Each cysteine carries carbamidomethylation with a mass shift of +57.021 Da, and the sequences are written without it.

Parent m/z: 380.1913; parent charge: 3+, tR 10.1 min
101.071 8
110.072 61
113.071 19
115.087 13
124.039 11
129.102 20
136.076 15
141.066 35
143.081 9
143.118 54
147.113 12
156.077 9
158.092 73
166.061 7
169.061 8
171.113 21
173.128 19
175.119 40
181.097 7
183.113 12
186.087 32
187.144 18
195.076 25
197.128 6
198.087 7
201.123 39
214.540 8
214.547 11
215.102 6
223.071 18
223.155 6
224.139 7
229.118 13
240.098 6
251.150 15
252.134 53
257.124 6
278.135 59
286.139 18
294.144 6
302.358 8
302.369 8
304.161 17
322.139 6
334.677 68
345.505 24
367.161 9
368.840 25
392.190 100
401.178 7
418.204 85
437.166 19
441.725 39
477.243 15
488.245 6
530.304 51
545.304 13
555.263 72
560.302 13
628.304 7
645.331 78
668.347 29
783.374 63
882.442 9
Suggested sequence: NAAVDLHNER
Confidence in the match: 99%
Elemental formula: C46H75N17O17
Monoisotopic mass: 1137.5527 Da
Mass error: -0.5 ppm
Residues whose order the peaks leave open: N1-A2
Ion assignments: {"y1": 175.12, "y2": 304.16, "y3": 418.20, "y4": 555.26, "y4²⁺": 278.14, "y5": 668.35, "y5²⁺": 334.68, "y6": 783.37, "y6²⁺": 392.19, "y7": 882.44, "y7²⁺": 441.73, "y8²⁺": 477.24, "b2": 186.09, "b3": 257.12, "y3-NH3": 401.18, "b2-NH3": 169.06, "b3-NH3": 240.10, "a2": 158.09, "internal AA-CO": 115.09, "internal AA": 143.08, "internal AV-CO": 143.12, "internal AV": 171.11, "internal DL-CO": 201.12, "internal VD": 215.10, "internal LH-CO": 223.16, "internal DL": 229.12, "internal LH": 251.15, "internal AVD": 286.14, "imm. H": 110.07}

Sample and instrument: Sample from Legionella pneumophila. The protein sample was treated with trypsin for digestion. Spectra from Q Exactive, fragmentation method HCD.